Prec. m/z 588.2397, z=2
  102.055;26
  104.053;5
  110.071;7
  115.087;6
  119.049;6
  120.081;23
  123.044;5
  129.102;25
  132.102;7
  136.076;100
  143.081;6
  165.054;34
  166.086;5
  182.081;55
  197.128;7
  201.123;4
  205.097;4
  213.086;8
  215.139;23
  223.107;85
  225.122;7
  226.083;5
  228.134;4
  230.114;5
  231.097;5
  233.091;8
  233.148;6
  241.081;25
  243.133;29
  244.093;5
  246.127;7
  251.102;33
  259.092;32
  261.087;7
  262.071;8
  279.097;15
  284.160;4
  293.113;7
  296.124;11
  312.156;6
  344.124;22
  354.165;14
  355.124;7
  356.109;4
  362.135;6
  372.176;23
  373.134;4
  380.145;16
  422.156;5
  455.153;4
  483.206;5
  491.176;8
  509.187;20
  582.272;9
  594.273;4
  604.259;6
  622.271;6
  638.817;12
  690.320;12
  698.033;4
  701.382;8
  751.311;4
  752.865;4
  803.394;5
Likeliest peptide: SYEELEENY
Estimated probability: 0.99
PTMs: none | Theoretical neutral mass: 1174.4666 Da | Mass error: -1.5 ppm | Share of listed intensity explained: 67% | Cleavages seen: 7 of 8 | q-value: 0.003 | Protein: Pyruvate carboxylase, mitochondrial (PC, P11498) | Observed mass: 1174.465 Da | Termini: one end was not made by the enzyme
Fragment assignments: 102.055 [E immonium], 136.076 [Y immonium], 182.081 [y1], 215.139 [internal EL-CO], 223.107 [a2], 225.122 [internal EL-H2O], 226.083 [internal EN-H2O], 231.097 [internal EE-CO], 233.091 [b2-H2O], 241.081 [internal EE-H2O], 243.133 [internal EL], 244.093 [internal EN], 251.102 [b2], 259.092 [internal EE], 279.097 [y2-NH3], 293.113 [internal YE], 296.124 [y2], 354.165 [internal EEL-H2O], 355.124 [internal EEN-H2O], 362.135 [b3-H2O], 372.176 [internal EEL], 373.134 [internal EEN], 380.145 [b3], 422.156 [internal YEE], 491.176 [b4-H2O], 509.187 [b4], 594.273 [a5], 604.259 [b5-H2O], 622.271 [b5], 751.311 [b6]

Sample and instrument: Species of origin: Homo sapiens. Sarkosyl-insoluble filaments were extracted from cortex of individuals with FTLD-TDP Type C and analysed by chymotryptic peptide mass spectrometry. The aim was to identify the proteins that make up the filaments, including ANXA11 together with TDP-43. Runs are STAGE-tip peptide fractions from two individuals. Experimental condition: material: prefrontal cortex, sarkosyl-insoluble filament extract; clinical group: FTLD-TDP type C; extract: sarkosyl-insoluble, chymotrypsin digest; fraction: 1. The digesting enzyme was chymotrypsin. Precursors were fragmented using HCD; instrument: Q Exactive Plus.